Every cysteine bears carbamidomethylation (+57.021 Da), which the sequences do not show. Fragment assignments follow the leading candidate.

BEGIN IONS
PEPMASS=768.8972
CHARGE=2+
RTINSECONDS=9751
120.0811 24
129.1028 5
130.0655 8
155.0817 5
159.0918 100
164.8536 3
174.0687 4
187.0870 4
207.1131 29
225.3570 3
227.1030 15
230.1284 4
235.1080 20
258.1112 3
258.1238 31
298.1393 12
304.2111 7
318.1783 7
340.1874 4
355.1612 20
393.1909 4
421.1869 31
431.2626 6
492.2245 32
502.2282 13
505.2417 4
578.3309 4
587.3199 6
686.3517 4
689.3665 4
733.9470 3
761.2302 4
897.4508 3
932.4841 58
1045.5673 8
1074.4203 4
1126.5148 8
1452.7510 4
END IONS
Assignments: 318.1783 -> y3 +GNK; 431.2626 -> y4 +L; 578.3309 -> y5 +F; 932.4841 -> y8 +PEQ; 1045.5673 -> y9 +L; 235.1080 -> b2 +SF; 421.1869 -> b3 +W; 492.2245 -> b4 +A; 129.1028 -> y1-H2O; 689.3665 -> y6-NH3; 207.1131 -> a2; 393.1909 -> a3; 227.1030 -> internal PE; 230.1284 -> internal WA-CO; 258.1112 -> internal EQ; 258.1238 -> internal WA; 340.1874 -> internal LPE; 355.1612 -> internal PEQ; 502.2282 -> internal PEQF; 120.0811 -> imm. F; 159.0918 -> imm. W
Possible peptides:
* SFWALPEQFLGNK (99%)
Chemical formula: C74H105N17O19 | Theoretical neutral mass: 1535.7773 Da | Precursor mass error: +1.7 ppm | Share of listed intensity explained: 83% | Cleavages seen: 7 of 12 | Source protein: Basement membrane-specific heparan sulfate proteoglycan core protein (HSPG2, P98160) | Organism: Homo sapiens | Precursor neutral mass: 1535.780 Da | Cleavage: one end was not made by the enzyme | Stretches of unproven order: S1-F2, P6-Q8, G11-K13

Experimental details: organism=Homo sapiens. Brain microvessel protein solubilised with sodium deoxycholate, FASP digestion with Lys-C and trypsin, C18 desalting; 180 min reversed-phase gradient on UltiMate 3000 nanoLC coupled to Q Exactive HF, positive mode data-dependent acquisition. Experimental condition: material: brain microvessels; extract: tryptic peptides (FASP). Enzyme: trypsin. The peptide ions were fragmented by HCD; the mass spectrometer was Q Exactive HF.